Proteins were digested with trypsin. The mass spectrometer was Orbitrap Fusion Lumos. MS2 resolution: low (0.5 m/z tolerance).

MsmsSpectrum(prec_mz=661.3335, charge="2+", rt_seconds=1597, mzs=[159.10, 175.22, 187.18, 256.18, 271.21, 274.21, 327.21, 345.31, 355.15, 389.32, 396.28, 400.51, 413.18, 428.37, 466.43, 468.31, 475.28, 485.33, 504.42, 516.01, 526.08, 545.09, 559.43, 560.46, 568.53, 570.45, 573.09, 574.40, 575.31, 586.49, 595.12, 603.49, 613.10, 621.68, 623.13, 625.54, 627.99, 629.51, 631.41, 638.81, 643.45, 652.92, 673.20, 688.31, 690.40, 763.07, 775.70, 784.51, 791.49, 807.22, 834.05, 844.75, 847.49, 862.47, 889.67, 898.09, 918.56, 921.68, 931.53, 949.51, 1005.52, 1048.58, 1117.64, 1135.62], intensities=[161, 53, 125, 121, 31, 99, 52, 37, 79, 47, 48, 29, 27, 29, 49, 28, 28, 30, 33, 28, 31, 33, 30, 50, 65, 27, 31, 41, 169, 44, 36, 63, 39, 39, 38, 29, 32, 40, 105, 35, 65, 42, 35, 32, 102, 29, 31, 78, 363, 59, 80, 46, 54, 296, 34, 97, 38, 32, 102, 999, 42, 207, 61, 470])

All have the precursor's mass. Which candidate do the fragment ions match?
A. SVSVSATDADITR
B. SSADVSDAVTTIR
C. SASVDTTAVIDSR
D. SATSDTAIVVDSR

Answer: A
The matched b and y ions number 16 for A, 5 for B, 4 for C and 4 for D.

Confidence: near certain
Interpreted peaks: 159.10: a2, 175.22: y1, 187.18: b2, 256.18: b3-H2O, 274.21: b3, 345.31: a4, 355.15: b4-H2O, 389.32: y3, 396.28: y7++, 475.28: y9++, 504.42: y4, 575.31: y5, 690.40: y6, 791.49: y7, 862.47: y8, 931.53: y9-H2O, 949.51: y9, 1048.58: y10, 1117.64: y11-H2O, 1135.62: y11